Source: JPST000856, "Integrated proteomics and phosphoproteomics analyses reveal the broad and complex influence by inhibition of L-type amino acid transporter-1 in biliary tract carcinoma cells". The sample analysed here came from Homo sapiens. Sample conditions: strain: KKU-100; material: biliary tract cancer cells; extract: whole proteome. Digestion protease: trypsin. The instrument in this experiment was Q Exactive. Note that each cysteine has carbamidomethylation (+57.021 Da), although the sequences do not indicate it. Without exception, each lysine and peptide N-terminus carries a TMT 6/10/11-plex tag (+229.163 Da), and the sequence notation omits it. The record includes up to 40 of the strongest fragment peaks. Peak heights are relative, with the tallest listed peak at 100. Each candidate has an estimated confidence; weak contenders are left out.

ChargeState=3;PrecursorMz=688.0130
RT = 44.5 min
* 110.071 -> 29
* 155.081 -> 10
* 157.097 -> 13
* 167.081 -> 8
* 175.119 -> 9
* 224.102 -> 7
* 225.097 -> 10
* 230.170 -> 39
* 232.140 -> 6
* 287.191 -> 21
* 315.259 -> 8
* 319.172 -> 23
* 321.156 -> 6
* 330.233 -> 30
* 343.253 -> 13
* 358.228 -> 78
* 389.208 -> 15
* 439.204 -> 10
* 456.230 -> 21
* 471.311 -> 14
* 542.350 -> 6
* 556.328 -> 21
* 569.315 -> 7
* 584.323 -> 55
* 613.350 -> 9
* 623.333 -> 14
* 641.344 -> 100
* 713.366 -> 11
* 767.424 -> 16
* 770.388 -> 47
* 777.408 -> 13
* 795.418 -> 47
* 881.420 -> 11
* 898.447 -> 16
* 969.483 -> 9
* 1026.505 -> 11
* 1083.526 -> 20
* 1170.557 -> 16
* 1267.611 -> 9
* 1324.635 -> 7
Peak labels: 641.34 -> b5, 358.23 -> b2, 584.32 -> b4, 770.39 -> y8, 795.42 -> b7, 230.17 -> tag ion, 330.23 -> a2, 110.07 -> immonium H, 319.17 -> y3, 287.19 -> b1, 456.23 -> y4, 556.33 -> a4, 1083.53 -> y12, 898.45 -> y9, 767.42 -> a7, 1170.56 -> y13, 623.33 -> b5-H2O, 777.41 -> b7-H2O, 881.42 -> y9-NH3, 1026.51 -> y11, 713.37 -> y7, 225.10 -> int. HS, 439.20 -> y4-NH3, 155.08 -> int. GP, 613.35 -> a5, 969.48 -> y10, 175.12 -> y1, 1267.61 -> y14, 569.32 -> y5, 1324.64 -> y15, 232.14 -> y2
Match: GAPEGPGPSGGAQGGSIHSGR [near certain]
Modifications: only the fixed ones | Chemical formula: C82[13C]4H137N28[15N]O30 | Precursor error: -0.9 ppm | Intensity explained: 89% | Bonds covered: 18 of 20 | Protein's organism: Homo sapiens | Observed mass: 2061.017 Da